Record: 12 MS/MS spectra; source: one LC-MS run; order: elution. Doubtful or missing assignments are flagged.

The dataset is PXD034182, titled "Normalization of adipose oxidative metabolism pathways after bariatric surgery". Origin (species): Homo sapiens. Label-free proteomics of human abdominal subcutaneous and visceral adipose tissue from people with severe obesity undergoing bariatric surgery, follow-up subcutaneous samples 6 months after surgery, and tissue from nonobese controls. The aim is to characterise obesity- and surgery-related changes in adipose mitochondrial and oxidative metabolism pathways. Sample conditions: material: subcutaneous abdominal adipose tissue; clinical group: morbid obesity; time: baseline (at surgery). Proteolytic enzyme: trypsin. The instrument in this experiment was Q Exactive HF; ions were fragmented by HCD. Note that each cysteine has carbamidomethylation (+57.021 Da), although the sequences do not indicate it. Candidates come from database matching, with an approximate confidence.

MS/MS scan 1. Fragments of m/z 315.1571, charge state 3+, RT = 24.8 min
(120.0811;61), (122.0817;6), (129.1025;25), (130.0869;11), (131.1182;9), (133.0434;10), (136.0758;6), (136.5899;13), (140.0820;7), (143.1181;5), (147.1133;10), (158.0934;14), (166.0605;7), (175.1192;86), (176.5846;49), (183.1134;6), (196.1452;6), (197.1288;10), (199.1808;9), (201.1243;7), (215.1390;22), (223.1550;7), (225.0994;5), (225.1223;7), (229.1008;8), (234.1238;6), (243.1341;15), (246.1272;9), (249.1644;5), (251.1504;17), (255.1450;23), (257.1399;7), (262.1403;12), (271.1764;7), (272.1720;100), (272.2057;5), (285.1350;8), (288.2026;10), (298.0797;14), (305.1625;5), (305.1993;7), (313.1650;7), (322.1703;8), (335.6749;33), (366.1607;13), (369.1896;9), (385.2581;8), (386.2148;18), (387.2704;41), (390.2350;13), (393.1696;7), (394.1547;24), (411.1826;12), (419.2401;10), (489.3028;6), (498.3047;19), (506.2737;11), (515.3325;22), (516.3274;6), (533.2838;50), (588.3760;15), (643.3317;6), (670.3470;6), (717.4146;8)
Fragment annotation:
* 175.1192 = y1 +R
* 272.1720 = y2 +P
* 136.5899 = y2^2
* 386.2148 = y3 +N
* 533.2838 = y4 +F
* 670.3470 = y5 +H
* 335.6749 = y5^2
* 411.1826 = b3 +CLH
* 158.0934 = y1-NH3
* 255.1450 = y2-NH3
* 369.1896 = y3-NH3
* 393.1696 = b3-H2O
* 133.0434 = a1
* 246.1272 = a2
* 223.1550 = int LH-CO
* 251.1504 = int LH
* 257.1399 = int HF-CO
* 285.1350 = int HF
* 120.0811 = Imm-F
Best hit: CLHFNPR - confident, 99%
Precursor error: +0.1 ppm; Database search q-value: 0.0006; Observed mass: 942.449 Da

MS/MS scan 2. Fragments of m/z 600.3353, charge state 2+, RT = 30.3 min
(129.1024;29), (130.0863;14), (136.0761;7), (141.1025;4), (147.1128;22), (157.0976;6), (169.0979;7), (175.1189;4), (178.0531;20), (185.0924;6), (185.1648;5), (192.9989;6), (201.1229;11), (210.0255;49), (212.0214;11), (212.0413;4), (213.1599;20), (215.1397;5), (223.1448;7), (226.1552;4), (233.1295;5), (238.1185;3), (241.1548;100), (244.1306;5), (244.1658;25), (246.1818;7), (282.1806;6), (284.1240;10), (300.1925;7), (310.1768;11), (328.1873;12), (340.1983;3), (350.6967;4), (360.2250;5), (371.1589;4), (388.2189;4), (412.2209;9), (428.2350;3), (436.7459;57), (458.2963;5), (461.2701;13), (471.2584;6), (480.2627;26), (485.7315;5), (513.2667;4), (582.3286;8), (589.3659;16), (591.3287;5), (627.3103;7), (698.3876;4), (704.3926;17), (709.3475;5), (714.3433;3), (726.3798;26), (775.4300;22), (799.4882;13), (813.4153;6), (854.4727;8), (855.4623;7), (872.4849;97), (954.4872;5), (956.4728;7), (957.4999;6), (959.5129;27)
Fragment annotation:
* 147.1128 = y1 +K
* 246.1818 = y2 +V
* 360.2250 = y3 +N
* 461.2701 = y4 +T
* 589.3659 = y5 +K
* 704.3926 = y6 +D
* 775.4300 = y7 +A
* 388.2189 = y7^2
* 872.4849 = y8 +P
* 436.7459 = y8^2
* 959.5129 = y9 +S
* 480.2627 = y9^2
* 241.1548 = b2 +[+27.9949]-VL
* 328.1873 = b3 +S
* 954.4872 = b9
* 129.1024 = y1-H2O
* 130.0863 = y1-NH3
* 854.4727 = y8-H2O
* 855.4623 = y8-NH3
* 428.2350 = y8-NH3^2
* 471.2584 = y9-H2O^2
* 223.1448 = b2-H2O
* 310.1768 = b3-H2O
* 213.1599 = a2
* 300.1925 = a3
* 591.3287 = p-H2O^2
* 141.1025 = int PA-CO
* 157.0976 = int SP-CO
* 169.0979 = int PA
* 185.0924 = int SP
* 201.1229 = int LS
* 244.1306 = int DK
* 284.1240 = int PAD
* 371.1589 = int SPAD
* 412.2209 = int PADK
* 513.2667 = int PADKT
* 627.3103 = int PADKTN
Best hit: [+27.9949]-VLSPADKTNVK - fairly confident, 85%; alternatively none of these - doubtful, 15%
Precursor error: +0.2 ppm; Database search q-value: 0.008; Observed mass: 1198.656 Da

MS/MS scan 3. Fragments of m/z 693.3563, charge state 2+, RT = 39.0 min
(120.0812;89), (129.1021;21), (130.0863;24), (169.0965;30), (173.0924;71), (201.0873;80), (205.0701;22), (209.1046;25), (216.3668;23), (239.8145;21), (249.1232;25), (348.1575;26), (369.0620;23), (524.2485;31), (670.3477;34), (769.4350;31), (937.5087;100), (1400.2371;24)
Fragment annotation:
* 670.3477 = y6
* 769.4350 = y7 +V
* 937.5087 = y9 +PA
* 201.0873 = b2 +AE
* 348.1575 = b3 +F
* 129.1021 = y1-H2O
* 130.0863 = y1-NH3
* 173.0924 = a2
* 169.0965 = int PA
* 209.1046 = int HA
* 249.1232 = int FT
* 120.0812 = Imm-F
Best hit: AEFTPAVHASLDK - fairly confident, 90%
Precursor error: -0.5 ppm; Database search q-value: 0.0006; Observed mass: 1384.698 Da

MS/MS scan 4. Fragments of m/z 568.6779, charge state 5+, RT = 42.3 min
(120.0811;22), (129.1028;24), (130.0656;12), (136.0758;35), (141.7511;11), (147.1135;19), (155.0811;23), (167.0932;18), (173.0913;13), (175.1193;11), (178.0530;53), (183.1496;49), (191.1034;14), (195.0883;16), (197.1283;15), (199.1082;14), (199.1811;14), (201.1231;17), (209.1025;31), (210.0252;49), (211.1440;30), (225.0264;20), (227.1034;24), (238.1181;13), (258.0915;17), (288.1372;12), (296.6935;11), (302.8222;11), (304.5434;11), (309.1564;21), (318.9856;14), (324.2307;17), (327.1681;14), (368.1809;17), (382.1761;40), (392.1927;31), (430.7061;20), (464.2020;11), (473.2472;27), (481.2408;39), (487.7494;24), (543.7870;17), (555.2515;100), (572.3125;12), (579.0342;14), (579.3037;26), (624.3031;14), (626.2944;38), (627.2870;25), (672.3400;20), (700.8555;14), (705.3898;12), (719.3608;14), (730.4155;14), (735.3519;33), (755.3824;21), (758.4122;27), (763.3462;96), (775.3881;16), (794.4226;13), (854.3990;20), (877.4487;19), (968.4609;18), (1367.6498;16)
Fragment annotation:
* 191.1034 = y2 +TA
* 555.2515 = b5
* 626.2944 = b6 +A
* 763.3462 = b7 +H
* 382.1761 = b7^2
* 430.7061 = b8^2 +P
* 543.7870 = b10^2 +IL
* 579.3037 = b11^2 +A
* 672.3400 = b13^2 +AD
* 700.8555 = b14^2 +G
* 173.0913 = y2-H2O
* 327.1681 = y4-H2O
* 481.2408 = y6-H2O
* 735.3519 = a7
* 309.1564 = int PGPG
* 324.2307 = int PIL
Best hit: REGPDAHPILAADGHPELGPDGHPGPGTA with an M+1 precursor - fairly confident, 90%
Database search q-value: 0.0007; Observed mass: 2838.353 Da (M+1 peak)

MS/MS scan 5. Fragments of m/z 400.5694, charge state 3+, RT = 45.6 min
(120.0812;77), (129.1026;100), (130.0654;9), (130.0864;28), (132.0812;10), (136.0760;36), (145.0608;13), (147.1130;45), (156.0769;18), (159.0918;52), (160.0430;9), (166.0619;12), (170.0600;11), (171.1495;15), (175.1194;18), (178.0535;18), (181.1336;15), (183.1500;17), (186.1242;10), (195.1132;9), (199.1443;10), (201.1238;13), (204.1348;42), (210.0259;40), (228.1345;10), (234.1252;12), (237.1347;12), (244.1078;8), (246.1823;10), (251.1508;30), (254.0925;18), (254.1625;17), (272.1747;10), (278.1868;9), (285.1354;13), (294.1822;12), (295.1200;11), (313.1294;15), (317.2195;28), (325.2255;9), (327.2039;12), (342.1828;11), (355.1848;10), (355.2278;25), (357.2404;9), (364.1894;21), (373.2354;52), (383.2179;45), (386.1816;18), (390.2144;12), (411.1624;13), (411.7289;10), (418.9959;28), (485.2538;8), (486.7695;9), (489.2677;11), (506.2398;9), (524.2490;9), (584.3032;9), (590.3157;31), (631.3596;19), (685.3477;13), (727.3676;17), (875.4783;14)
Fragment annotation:
* 147.1130 = y1 +K
* 246.1823 = y2 +V
* 631.3596 = y5 +TFH
* 875.4783 = y7 +PF
* 486.7695 = y8^2 +P
* 325.2255 = b3 +KVP
* 129.1026 = y1-H2O
* 130.0864 = y1-NH3
* 120.0812 = Imm-F
Best hit: KVPPFTFHVK - leaning, 70%; alternatively none of these - doubtful, 30%
Observed mass: 1198.686 Da

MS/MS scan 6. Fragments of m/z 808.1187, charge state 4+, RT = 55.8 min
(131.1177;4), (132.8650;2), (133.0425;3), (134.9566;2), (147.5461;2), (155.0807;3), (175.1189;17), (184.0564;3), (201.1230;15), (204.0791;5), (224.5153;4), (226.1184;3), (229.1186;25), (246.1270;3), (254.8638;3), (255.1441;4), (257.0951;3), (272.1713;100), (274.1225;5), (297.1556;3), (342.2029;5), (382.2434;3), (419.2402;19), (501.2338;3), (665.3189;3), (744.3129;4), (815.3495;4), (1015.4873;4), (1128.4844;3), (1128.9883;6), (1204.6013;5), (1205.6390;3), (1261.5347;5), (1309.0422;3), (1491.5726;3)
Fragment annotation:
* 175.1189 = y1 +R
* 272.1713 = y2 +P
* 1015.4873 = y9
* 229.1186 = b2 +VE
* 342.2029 = b3 +L
* 255.1441 = y2-NH3
* 201.1230 = a2
* 155.0807 = int GP
* 246.1270 = int LC-CO
* 274.1225 = int LC
* 501.2338 = int KEQD
* 133.0425 = Imm-C(cam)
Best hit: VELCAQGSADLAHLDDGPYEAGGEKEQDPR with an M+2 precursor - tentative, 55%; alternatively none of these - tentative, 45%
Observed mass: 3228.446 Da (M+2 peak)

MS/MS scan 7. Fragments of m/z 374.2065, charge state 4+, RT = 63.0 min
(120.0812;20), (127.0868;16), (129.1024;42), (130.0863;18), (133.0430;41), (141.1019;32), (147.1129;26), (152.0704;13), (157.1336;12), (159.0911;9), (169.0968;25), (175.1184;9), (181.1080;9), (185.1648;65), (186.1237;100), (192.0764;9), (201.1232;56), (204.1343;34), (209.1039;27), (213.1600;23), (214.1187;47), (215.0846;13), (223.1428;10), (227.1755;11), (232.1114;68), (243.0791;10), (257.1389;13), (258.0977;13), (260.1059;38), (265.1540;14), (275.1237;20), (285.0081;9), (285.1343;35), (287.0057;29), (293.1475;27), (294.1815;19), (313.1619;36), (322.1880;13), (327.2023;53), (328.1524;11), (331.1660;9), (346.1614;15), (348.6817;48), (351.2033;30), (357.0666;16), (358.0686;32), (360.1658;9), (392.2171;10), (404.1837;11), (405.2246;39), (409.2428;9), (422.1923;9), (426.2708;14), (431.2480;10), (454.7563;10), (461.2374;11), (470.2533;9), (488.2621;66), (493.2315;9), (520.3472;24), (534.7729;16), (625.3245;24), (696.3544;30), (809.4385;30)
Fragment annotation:
* 147.1129 = y1 +K
* 204.1343 = y2 +G
* 351.2033 = y3 +F
* 488.2621 = y4 +H
* 625.3245 = y5 +H
* 313.1619 = y5^2
* 696.3544 = y6 +A
* 348.6817 = y6^2
* 809.4385 = y7 +L
* 405.2246 = y7^2
* 454.7563 = y8^2 +V
* 534.7729 = y9^2 +C
* 214.1187 = b2 +NV
* 327.2023 = b3 +L
* 426.2708 = b4 +V
* 129.1024 = y1-H2O
* 130.0863 = y1-NH3
* 470.2533 = y4-H2O
* 409.2428 = b4-NH3
* 186.1237 = a2
* 181.1080 = int AH-CO
* 185.1648 = int VL-CO
* 209.1039 = int AH
* 213.1600 = int VL
* 232.1114 = int VC-CO
* 257.1389 = int HF-CO
* 260.1059 = int VC
* 275.1237 = int HH
* 285.1343 = int HF
* 322.1880 = int LAH
* 346.1614 = int AHH
* 422.1923 = int HHF
* 493.2315 = int AHHF
* 120.0812 = Imm-F
* 133.0430 = Imm-C(cam)
Best hit: NVLVCVLAHHFGK - confident, 99%
Precursor error: -0.3 ppm; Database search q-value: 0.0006; Observed mass: 1492.797 Da

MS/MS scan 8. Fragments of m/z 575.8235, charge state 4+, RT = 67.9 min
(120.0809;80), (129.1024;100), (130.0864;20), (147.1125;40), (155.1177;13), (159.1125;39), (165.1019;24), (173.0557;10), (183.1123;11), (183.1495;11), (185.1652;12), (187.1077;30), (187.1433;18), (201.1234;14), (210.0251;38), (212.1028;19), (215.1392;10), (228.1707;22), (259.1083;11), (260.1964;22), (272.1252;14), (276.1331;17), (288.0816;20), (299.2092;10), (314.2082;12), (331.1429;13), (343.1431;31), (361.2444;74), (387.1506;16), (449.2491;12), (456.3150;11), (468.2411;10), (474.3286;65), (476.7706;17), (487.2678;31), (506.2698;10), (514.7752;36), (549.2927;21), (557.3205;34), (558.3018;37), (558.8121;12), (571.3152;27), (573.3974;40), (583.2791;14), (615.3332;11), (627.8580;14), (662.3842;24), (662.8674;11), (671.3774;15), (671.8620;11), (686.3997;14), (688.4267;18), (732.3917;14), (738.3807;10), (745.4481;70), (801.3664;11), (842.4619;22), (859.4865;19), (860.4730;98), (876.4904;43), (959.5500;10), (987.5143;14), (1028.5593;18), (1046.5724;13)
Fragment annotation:
* 147.1125 = y1 +K
* 260.1964 = y2 +I
* 361.2444 = y3 +T
* 474.3286 = y4 +I
* 573.3974 = y5 +V
* 688.4267 = y6 +D
* 745.4481 = y7 +G
* 860.4730 = y8 +N[+0.9840]
* 959.5500 = y9 +V
* 1046.5724 = y10 +S
* 228.1707 = b2 +KV
* 299.2092 = b3 +A
* 487.2678 = b5 +GM
* 558.3018 = b6 +A
* 686.3997 = b7 +K
* 449.2491 = b9^2 +PN
* 514.7752 = b10^2 +M
* 571.3152 = b11^2 +I
* 627.8580 = b12^2 +I
* 671.3774 = b13^2 +S
* 129.1024 = y1-H2O
* 130.0864 = y1-NH3
* 456.3150 = y4-H2O
* 842.4619 = y8-H2O
* 1028.5593 = y10-H2O
* 662.8674 = b13-NH3^2
* 159.1125 = int SV-CO
* 173.0557 = int N[+0.9840]G
* 183.1123 = int IS-H2O
* 187.1077 = int SV
* 187.1433 = int IT-CO
* 201.1234 = int IS
* 212.1028 = int PN
* 215.1392 = int IT
* 272.1252 = int VN[+0.9840]G
* 288.0816 = int N[+0.9840]GD
* 314.2082 = int IIS
* 331.1429 = int AGMA
* 343.1431 = int PNM
* 387.1506 = int VN[+0.9840]GD
Best hit: KVAGMAKPNMIISVN[+0.9840]GDVITIK - confident, 98%
Precursor error: +0.2 ppm; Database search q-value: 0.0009; Observed mass: 2299.265 Da

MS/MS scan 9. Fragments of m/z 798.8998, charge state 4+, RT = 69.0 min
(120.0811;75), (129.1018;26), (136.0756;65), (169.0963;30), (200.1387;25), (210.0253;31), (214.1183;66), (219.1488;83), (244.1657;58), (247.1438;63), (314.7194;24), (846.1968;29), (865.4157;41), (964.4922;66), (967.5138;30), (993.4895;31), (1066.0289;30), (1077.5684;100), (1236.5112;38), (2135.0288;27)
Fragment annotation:
* 865.4157 = y8
* 964.4922 = y9 +V
* 1077.5684 = y10 +I
* 1066.0289 = y19^2
* 214.1183 = b2 +VN
* 136.0756 = Imm-Y
Best hit: VNYQANIWALKEEGCTHVIVTTACGSLR with an M+2 precursor - tentative, 55%; alternatively none of these - tentative, 45%
Observed mass: 3191.570 Da (M+2 peak)

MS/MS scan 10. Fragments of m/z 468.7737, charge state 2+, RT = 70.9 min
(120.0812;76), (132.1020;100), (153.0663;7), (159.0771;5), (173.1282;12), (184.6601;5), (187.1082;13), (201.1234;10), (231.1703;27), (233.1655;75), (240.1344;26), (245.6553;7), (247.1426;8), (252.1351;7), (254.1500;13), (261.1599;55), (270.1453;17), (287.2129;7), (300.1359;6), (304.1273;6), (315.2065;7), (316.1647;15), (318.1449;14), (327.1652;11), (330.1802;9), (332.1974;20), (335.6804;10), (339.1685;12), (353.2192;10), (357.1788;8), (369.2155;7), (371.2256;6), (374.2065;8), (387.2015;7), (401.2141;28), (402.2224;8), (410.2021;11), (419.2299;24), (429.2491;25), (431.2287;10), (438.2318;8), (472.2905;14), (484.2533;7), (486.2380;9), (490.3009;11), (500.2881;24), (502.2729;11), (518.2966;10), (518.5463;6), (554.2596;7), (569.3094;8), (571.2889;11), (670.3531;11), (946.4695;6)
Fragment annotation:
* 132.1020 = y1 +L
* 231.1703 = y2 +V
* 261.1599 = b2 +FL
* 332.1974 = b3 +A
* 419.2299 = b4 +S
* 518.2966 = b5 +V
* 401.2141 = b4-H2O
* 500.2881 = b5-H2O
* 233.1655 = a2
* 490.3009 = a5
* 159.0771 = int AS
* 173.1282 = int TV-CO
* 187.1082 = int SV
* 201.1234 = int TV
* 120.0812 = Imm-F
Best hit: FLASVSTVL - confident, 99%
Precursor error: +0.1 ppm; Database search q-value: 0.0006; Observed mass: 935.533 Da

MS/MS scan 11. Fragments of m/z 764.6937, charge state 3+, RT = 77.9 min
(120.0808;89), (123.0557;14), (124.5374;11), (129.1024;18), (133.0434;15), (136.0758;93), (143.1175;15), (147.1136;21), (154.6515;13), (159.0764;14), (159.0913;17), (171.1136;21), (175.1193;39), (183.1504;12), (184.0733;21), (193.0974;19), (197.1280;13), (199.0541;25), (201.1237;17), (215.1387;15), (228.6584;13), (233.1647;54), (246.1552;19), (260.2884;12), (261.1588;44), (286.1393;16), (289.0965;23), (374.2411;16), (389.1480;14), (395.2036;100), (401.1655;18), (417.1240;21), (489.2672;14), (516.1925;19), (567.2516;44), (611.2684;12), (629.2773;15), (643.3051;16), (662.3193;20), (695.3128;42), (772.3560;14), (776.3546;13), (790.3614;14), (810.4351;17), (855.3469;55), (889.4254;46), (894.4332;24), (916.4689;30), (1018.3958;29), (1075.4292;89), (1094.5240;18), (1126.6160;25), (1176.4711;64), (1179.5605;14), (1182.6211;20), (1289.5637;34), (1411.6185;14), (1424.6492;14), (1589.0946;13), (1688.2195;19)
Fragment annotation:
* 175.1193 = y1 +R
* 395.2036 = y3 +GY
* 567.2516 = y5 +GD
* 695.3128 = y6 +Q
* 855.3469 = y7 +C
* 1018.3958 = y8 +Y
* 1075.4292 = y9 +G
* 1176.4711 = y10 +T
* 1289.5637 = y11 +I
* 261.1588 = b2 +FL
* 374.2411 = b3 +L
* 489.2672 = b4 +D
* 790.3614 = b7 +GDE
* 889.4254 = b8 +V
* 643.3051 = b6-H2O
* 772.3560 = b7-H2O
* 233.1647 = a2
* 159.0764 = int TG
* 197.1280 = int IT-H2O
* 215.1387 = int IT
* 286.1393 = int LDG
* 289.0965 = int CQ
* 401.1655 = int LDGD
* 417.1240 = int DGDE
* 120.0808 = Imm-F
* 133.0434 = Imm-C(cam)
* 136.0758 = Imm-Y
Best hit: FLLDGDEVIITGYCQGDGYR with an M+1 precursor - confident, 99%
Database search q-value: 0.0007; Observed mass: 2291.059 Da (M+1 peak)

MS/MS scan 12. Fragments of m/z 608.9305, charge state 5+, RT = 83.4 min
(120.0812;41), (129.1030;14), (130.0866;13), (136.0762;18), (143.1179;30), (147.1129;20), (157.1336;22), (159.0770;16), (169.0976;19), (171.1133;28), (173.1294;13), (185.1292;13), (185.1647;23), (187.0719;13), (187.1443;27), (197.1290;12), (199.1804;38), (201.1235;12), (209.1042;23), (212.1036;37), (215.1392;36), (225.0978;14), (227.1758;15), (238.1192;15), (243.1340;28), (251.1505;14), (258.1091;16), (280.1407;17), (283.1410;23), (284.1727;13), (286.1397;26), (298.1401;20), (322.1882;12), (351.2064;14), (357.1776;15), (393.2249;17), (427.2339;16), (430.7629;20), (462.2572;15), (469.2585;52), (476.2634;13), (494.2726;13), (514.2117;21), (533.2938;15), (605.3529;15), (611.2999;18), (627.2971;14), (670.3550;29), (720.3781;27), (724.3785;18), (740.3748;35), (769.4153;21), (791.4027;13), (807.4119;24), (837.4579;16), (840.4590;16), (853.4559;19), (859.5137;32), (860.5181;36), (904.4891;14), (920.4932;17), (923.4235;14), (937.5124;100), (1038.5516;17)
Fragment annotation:
* 147.1129 = y1 +K
* 462.2572 = y4 +SLD
* 533.2938 = y5 +A
* 670.3550 = y6 +H
* 769.4153 = y7 +V
* 840.4590 = y8 +A
* 937.5124 = y9 +P
* 469.2585 = y9^2
* 1038.5516 = y10 +T
* 227.1758 = b2 +LL
* 627.2971 = b5 +SH[+15.9949]C
* 740.3748 = b6 +L
* 853.4559 = b7 +L
* 427.2339 = b7^2
* 129.1030 = y1-H2O
* 130.0866 = y1-NH3
* 920.4932 = y9-NH3
* 199.1804 = a2
* 280.1407 = int AAH
* 298.1401 = int PAE
* 322.1882 = int AHL
* 393.2249 = int LAAH
* 476.2634 = int PAVHA
* 514.2117 = int LSH[+15.9949]C
* 120.0812 = Imm-F
Best hit: LLSH[+15.9949]CLLVTLAAHLPAEFTPAVHASLDK - doubtful, 30%; alternatively none of these - leaning, 70%
Observed mass: 3039.616 Da